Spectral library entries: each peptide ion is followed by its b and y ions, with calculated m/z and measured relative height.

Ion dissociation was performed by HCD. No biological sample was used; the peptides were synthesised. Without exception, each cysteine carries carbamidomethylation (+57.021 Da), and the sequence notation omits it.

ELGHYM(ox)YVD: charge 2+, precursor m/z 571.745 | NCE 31
134.045 30 y1
233.113 27 y2
243.134 13 b2
374.160 16 b6^2+
437.214 6 b4
455.692 21 b7^2+
600.278 15 b5
747.313 76 b6
910.376 100 b7

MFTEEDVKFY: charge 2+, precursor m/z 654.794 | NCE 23
182.081 78 y1
279.116 61 b2
329.150 38 y2
380.164 13 b3
457.245 29 y3
509.206 7 b4
515.740 18 y8^2+
556.313 11 y4
589.274 13 y9^2+
638.249 7 b5
671.340 13 y5
800.383 25 y6
852.344 17 b7
929.425 22 y7
980.439 13 b8
1030.473 100 y8
1177.541 20 y9

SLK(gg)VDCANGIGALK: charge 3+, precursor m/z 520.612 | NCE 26
147.113 13 y1
201.123 31 b2
260.197 9 y2
329.182 5 b5^2+
331.234 2 y3
336.706 5 y7^2+
388.255 34 y4
409.197 4 b6^2+
443.261 23 b3
452.239 6 y9^2+
501.340 9 y5
509.753 3 y10^2+
530.248 4 b9^2+
542.330 7 b4
558.361 42 y6
559.287 6 y11^2+
657.357 7 b5
672.404 56 y7
680.356 100 y12^2+
817.387 9 b6
888.424 10 b7
903.472 7 y9
1018.499 14 y10
1059.489 3 b9

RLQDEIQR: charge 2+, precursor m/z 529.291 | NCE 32
175.119 100 y1
303.178 7 y2
416.262 14 y3
513.278 58 b4
545.304 46 y4
642.321 57 b5
755.405 29 b6
788.390 14 y6
883.463 29 b7
901.474 26 y7

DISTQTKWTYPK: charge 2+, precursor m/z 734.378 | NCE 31
147.113 9 y1
229.118 28 b2
244.166 100 y2
316.150 9 b3
407.229 16 y3
417.198 1 b4
508.277 11 y4
526.282 4 y8^2+
545.257 3 b5
576.806 18 y9^2+
620.322 54 y10^2+
646.304 6 b6
676.864 9 y11^2+
694.356 20 y5
774.399 3 b7
822.451 14 y6
923.499 27 y7
960.479 7 b8
1051.557 14 y8
1061.526 8 b9
1152.605 12 y9
1224.589 9 b10
1239.637 25 y10

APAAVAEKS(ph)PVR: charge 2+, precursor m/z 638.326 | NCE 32
169.097 61 b2
175.119 41 y1
240.134 81 b3
311.171 100 b4
371.240 82 y3
410.240 45 b5
481.277 12 b6
483.244 12 y8^2+
518.763 18 y9^2+
538.238 17 y4
602.808 53 y11^2+
610.320 14 b7
666.333 23 y5
738.414 12 b8
795.376 16 y6
866.413 93 y7
965.482 36 y8
1036.519 26 y9
1101.534 50 b11
1107.556 36 y10

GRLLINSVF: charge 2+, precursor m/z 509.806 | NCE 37
166.086 71 y1
214.130 4 b2
265.155 6 y2
277.195 1 b5^2+
327.214 4 b3
334.216 2 b6^2+
377.732 6 b7^2+
440.298 34 b4
553.382 47 b5
667.425 50 b6
754.457 100 b7
853.525 13 b8

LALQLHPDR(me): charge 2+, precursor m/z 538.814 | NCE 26
185.128 12 b2
189.135 19 y1
298.213 7 b3
304.162 2 y2
390.212 10 y6^2+
401.214 34 y3
426.271 12 b4
446.754 42 y7^2+
482.272 16 y8^2+
538.273 100 y4
651.357 27 y5
676.414 14 b6
779.416 14 y6
888.494 7 b8
892.500 6 y7

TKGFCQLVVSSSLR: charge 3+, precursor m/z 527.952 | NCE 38
175.119 23 y1
230.150 8 b2
288.203 3 y2
297.639 5 b5^2+
361.668 5 b6^2+
375.235 8 y3
418.210 2 b7^2+
434.240 4 b4
462.267 21 y4
549.299 82 y5
594.270 6 b5
648.367 100 y6
722.329 22 b6
747.436 35 y7
835.413 17 b7
860.520 6 y8
934.482 6 b8

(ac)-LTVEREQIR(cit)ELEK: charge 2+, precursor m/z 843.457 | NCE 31
147.113 90 y1
257.150 12 b2
276.155 57 y2
389.239 62 y3
506.277 8 b8^2+
518.282 100 y4
601.330 9 y9^2+
641.362 15 b5
649.341 13 b10^2+
675.367 10 y5
770.404 14 b6
898.463 62 b7
1011.547 82 b8
1168.632 45 b9
1297.675 41 b10
1410.759 27 b11
1539.801 14 b12